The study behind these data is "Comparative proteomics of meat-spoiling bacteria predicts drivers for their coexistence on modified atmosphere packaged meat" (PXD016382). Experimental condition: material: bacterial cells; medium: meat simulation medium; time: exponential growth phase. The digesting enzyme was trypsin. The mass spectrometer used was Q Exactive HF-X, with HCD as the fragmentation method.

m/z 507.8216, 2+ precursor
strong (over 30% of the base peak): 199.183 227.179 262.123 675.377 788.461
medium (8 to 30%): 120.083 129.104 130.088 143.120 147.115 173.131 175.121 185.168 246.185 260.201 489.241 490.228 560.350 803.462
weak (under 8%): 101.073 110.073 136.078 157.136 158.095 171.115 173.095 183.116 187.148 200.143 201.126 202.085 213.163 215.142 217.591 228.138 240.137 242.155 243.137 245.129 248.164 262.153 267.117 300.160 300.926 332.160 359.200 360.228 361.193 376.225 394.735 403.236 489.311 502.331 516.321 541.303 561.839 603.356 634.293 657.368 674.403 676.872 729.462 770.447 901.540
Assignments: 199.183 [a2], 788.461 [y7], 227.179 [b2], 675.377 [y6], 129.104 [y1-H2O], 147.115 [y1], 560.350 [y5], 130.088 [y1-NH3], 901.540 [y8], 376.225 [y3], 489.311 [y4], 300.160 [int. LN[Deamidated]A], 248.164 [y2], 359.200 [y3-NH3], 101.073 [imm. Q], 394.735 [y7^2], 770.447 [y7-H2O], 657.368 [y6-H2O], 242.155 [int. LQ]
Putative peptide: LLLN[Deamidated]ALQTK
Probability correct: 99%
PTMs: deamidation on N4 | Monoisotopic mass: 1013.6121 Da | Mass error: +16.3 ppm | Intensity explained: 53% | Cleavages seen: 8 of 8 | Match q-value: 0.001 | Source protein: Lipid II isoglutaminyl synthase (glutamine-hydrolyzing) subunit GatD (gatD, A0A2X0RZ09) | Position in protein: 207-215 | Stretches of unproven order: none